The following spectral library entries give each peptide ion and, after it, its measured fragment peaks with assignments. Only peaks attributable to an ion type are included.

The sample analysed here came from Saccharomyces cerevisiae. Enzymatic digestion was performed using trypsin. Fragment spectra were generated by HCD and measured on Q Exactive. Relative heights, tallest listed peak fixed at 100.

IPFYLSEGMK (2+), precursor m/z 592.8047
84.081	11	immonium K-NH3
86.097	100	immonium L/I
120.081	64	immonium F
129.102	19	y1-H2O
136.076	5	immonium Y
147.113	18	y1
183.149	14	a2
211.144	15	b2
217.133	53	int. PF-CO
245.128	34	int. PF
335.175	19	y3
408.192	14	int. PFY
536.263	49	y9²⁺
551.248	28	y5
664.334	35	y6
827.394	62	y7
974.464	50	y8
1071.521	22	y9
How sure: confident

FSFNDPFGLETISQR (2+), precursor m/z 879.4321
175.118	5	y1
207.112	17	a2
217.097	13	b2-H2O
217.133	7	int. PF-CO
235.107	18	b2
245.128	4	int. PF
262.117	11	int. FN
364.164	15	b3-H2O
377.145	18	int. FND
390.208	17	y3
464.177	6	int. SFND
503.298	5	y4
574.308	16	y10²⁺
604.341	24	y5
611.247	6	b5
733.384	33	y6
846.465	13	y7
903.489	33	y8
1050.553	18	y9
1130.586	4	y10-NH3
1147.611	100	y10
1262.634	19	y11
1376.687	6	y12
How sure: confident

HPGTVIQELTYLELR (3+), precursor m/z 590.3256
136.076	31	immonium Y
175.119	22	y1
187.144	5	int. LT-CO
215.138	5	int. LT
235.118	30	b2
240.098	4	int. QE-H2O
242.149	11	int. IQ
258.108	15	int. QE
271.176	5	y2-NH3
288.202	36	y2
355.196	6	int. PGTV
417.244	27	y3
474.245	16	b5-H2O
492.255	43	b5
530.328	51	y4
587.328	15	b6-H2O
605.339	38	b6
693.392	63	y5
715.388	6	b7-H2O
733.397	28	b7
794.438	100	y6
862.441	38	b8
907.524	33	y7
How sure: confident

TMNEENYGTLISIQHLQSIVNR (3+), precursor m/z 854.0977
201.123	11	int. IS
205.101	100	a2
216.097	12	int. QS
226.082	15	int. NE-H2O
233.095	47	b2
244.092	51	int. NE
347.138	22	b3
388.229	12	y3
476.182	18	b4
588.348	16	y5
647.858	15	y11²⁺
704.402	12	y12²⁺
716.399	40	y6
760.941	17	y13²⁺
829.490	48	y7
839.982	58	y15²⁺
921.512	38	y16²⁺
966.542	59	y8
978.533	18	y17²⁺
1043.048	36	y18²⁺
1094.605	57	y9
1164.594	14	y20²⁺
1207.684	35	y10
1294.725	68	y11
1407.809	20	y12
How sure: confident

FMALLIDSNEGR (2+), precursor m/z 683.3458
120.081	45	immonium F
157.132	12	int. AL-CO
185.128	13	int. AL
232.139	14	y2
251.120	65	a2
279.114	62	b2
350.152	64	b3
562.252	44	y5
677.283	55	y6
790.371	100	y7
903.442	50	y8
1016.529	37	y9
1087.563	45	y10
How sure: confident